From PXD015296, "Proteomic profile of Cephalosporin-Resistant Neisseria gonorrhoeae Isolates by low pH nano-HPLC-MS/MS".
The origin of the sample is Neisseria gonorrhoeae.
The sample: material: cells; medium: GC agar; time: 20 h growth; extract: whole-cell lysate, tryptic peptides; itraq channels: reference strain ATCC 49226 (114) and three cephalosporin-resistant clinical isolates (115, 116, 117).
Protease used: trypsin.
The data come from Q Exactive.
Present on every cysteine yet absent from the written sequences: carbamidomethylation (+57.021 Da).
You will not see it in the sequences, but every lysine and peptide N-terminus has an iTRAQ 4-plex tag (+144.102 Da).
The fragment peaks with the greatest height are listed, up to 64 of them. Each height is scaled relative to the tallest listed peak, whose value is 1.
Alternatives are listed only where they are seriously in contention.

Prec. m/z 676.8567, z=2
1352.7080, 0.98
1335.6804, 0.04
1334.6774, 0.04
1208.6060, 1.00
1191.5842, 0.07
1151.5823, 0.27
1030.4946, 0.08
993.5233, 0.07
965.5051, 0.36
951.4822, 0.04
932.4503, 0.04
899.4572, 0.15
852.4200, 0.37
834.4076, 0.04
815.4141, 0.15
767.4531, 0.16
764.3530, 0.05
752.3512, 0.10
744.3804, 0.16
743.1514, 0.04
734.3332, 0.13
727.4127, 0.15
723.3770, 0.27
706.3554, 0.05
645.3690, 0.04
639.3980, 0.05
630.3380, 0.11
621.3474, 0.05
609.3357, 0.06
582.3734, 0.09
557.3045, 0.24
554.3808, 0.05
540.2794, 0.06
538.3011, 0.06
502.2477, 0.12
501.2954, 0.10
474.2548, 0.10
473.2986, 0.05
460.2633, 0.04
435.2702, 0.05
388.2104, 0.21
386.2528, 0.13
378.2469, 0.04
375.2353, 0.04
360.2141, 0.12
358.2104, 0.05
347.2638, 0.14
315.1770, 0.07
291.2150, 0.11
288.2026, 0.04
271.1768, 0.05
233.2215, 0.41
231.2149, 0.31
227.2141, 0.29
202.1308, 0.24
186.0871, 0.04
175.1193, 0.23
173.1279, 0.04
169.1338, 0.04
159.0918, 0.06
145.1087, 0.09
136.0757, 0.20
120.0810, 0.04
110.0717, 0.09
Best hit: GWLENAYSLR - high
Mods: only the fixed ones
Theoretical neutral mass: 1351.7006 Da
Matched intensity: 49%
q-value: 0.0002
Neutral mass: 1351.699 Da
Peak identities:
y1: 175.1193
y2: 288.2026
y3: 375.2353
y4: 538.3011
y5: 609.3357
y6: 723.3770
y7: 852.4200
y8: 965.5051
y9: 1151.5823
b1: 202.1308
b2: 388.2104
b3: 501.2954
b4: 630.3380
b5: 744.3804
b6: 815.4141
y2-NH3: 271.1768
y3-NH3: 358.2104
y6-NH3: 706.3554
y7-H2O: 834.4076
y8-H2O++: 474.2548
a2: 360.2141
a3: 473.2986
precursor: 1352.7080
imm Y: 136.0757
imm W: 159.0918
tag ion: 145.1087